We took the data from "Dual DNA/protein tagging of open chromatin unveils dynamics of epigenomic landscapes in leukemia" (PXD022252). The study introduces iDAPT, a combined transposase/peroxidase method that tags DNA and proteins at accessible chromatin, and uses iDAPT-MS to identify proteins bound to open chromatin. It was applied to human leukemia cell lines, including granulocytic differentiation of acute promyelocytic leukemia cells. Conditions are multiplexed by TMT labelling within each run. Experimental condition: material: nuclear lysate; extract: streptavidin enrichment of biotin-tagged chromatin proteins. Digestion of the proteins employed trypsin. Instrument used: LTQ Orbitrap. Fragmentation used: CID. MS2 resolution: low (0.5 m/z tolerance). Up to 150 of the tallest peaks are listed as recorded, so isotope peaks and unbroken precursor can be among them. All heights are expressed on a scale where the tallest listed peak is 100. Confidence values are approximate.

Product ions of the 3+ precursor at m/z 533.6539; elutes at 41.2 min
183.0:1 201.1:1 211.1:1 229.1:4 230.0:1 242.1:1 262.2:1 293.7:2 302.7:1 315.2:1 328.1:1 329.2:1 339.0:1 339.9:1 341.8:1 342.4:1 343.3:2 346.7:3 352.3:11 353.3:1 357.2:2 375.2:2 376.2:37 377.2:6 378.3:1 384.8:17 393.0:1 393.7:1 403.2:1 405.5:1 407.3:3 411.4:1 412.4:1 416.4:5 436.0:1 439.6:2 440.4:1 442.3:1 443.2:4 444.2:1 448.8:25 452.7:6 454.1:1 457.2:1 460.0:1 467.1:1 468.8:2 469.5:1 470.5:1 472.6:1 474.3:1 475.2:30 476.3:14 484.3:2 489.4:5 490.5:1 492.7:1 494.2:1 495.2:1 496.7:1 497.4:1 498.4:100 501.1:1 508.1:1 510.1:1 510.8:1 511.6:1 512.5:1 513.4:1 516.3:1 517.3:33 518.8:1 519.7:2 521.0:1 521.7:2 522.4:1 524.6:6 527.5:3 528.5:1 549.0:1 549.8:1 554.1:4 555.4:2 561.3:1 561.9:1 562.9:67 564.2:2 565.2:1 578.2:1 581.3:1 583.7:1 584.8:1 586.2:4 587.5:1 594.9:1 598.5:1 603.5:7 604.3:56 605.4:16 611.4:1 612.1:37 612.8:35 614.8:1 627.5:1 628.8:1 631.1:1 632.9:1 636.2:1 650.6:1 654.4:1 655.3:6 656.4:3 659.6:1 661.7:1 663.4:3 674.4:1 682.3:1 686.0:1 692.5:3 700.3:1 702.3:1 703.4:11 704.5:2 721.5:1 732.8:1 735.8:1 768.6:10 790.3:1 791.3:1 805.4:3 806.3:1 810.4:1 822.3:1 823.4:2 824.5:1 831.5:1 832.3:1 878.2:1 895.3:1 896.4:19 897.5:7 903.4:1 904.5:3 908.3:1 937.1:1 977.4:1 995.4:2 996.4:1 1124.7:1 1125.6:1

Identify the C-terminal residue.
Lysine (K)

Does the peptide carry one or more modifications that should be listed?
Affirmative: a TMT 6/10/11-plex tag on the N-terminus and a TMT 6/10/11-plex tag on K10.

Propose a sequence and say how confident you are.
{"[TMT6plex]-VNPDLQVEVK[TMT6plex]": 0.99}

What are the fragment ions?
{"352.3": "y4++", "376.2": "y1", "377.2": "y1 iso1", "384.8": "b5++", "407.3": "y5-H2O++", "416.4": "y5++", "443.2": "b2", "444.2": "b2 iso1", "448.8": "b6++", "475.2": "y2", "489.4": "b7-H2O++", "498.4": "b7++", "562.9": "b8++", "586.2": "y3-H2O", "604.3": "y3", "605.4": "y3 iso1", "612.1": "b9++", "655.3": "b4", "656.4": "b4 iso1", "703.4": "y4", "704.5": "y4 iso1", "896.4": "b6", "897.5": "b6 iso1"}

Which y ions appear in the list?
y1, y2, y3, y4 and y5.

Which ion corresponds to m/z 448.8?
mz=448.8; ion=b6++; description=the first 6 residues (VNPDLQ), charge 2+